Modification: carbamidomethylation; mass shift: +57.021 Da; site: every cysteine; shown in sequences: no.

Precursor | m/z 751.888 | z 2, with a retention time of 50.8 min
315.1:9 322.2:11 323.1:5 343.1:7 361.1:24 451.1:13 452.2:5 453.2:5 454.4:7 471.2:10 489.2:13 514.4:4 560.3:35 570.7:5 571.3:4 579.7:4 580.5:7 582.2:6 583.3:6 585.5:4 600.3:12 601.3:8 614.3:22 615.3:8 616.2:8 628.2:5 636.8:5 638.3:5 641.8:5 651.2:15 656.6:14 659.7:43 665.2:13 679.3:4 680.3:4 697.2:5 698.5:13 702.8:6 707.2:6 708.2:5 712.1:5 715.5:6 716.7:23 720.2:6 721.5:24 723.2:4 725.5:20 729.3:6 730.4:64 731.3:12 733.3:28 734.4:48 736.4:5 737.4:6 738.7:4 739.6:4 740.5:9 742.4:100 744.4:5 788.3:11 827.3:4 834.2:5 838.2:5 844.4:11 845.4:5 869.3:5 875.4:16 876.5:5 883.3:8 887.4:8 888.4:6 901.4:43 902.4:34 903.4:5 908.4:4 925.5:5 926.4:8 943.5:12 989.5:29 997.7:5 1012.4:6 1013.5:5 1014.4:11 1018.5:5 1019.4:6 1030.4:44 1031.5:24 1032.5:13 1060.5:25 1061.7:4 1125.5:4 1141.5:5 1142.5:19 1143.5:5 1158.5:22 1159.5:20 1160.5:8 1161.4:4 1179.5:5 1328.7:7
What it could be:
- ALSK[Carbamyl]ANSEVAQWR (confidence 40%)
- [Carbamyl]-ALSKANSEVAQWR (confidence 40%)
- another sequence or form (confidence 20%)
The site of the modification is ambiguous.
Peak annotations, taking the likeliest candidate: 343.1 is y2-H2O, 361.1 is y2, 471.2 is y3-H2O, 489.2 is y3, 514.4 is b5, 560.3 is y4, 600.3 is a6, 628.2 is b6, 659.7 is y11 2+, 715.5 is b7, 788.3 is y6, 827.3 is b8-NH3, 844.4 is b8, 845.4 is b8 M+1, 875.4 is y7, 876.5 is y7 M+1, 925.5 is b9-H2O, 926.4 is b9-NH3, 943.5 is b9, 989.5 is y8, 1014.4 is b10, 1060.5 is y9, 1061.7 is y9 M+1, 1125.5 is b11-NH3, 1142.5 is b11, 1143.5 is b11 M+1, 1328.7 is b12

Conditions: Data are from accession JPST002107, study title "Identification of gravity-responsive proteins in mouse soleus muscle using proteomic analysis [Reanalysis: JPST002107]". Sample organism: Mus musculus. Soleus muscle proteins, apparently split into soluble and insoluble fractions, tryptic digestion, LC-MS/MS data-dependent acquisition on LTQ Orbitrap Elite; Mascot search against UniProt, 1% FDR; label-free quantification in Progenesis. The proteins were cleaved with trypsin. These are CID spectra acquired on LTQ Orbitrap Elite. MS2 resolution: low (0.5 m/z tolerance).